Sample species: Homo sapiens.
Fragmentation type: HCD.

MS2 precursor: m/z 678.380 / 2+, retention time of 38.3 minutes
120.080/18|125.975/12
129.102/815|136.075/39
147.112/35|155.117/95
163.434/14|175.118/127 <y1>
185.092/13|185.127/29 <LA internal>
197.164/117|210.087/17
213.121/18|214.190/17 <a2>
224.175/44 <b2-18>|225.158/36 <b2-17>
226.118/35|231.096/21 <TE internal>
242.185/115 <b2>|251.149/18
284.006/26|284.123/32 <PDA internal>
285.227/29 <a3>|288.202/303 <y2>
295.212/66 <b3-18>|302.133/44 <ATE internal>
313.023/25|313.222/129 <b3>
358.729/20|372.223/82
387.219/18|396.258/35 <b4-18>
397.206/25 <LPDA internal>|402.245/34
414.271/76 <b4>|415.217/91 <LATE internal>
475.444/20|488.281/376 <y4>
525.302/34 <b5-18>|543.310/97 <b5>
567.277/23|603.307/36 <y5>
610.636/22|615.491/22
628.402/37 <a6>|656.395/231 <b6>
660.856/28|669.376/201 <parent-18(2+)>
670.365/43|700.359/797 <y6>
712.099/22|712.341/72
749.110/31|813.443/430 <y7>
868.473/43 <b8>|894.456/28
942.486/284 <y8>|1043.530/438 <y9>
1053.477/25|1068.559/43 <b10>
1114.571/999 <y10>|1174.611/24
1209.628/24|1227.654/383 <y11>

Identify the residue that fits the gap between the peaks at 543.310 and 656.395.
The spacing comes out at 113.085. That corresponds to leucine or isoleucine (L/I), residue mass 113.084.

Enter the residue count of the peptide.
Its length is 12 residues.

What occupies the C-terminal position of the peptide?
The residue is arginine (R).

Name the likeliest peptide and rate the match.
#1 KLATELPDAELR, secure, 99%

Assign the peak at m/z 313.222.
m/z 313.222 is identified as b3, representing the first 3 residues (KLA), charge 1+.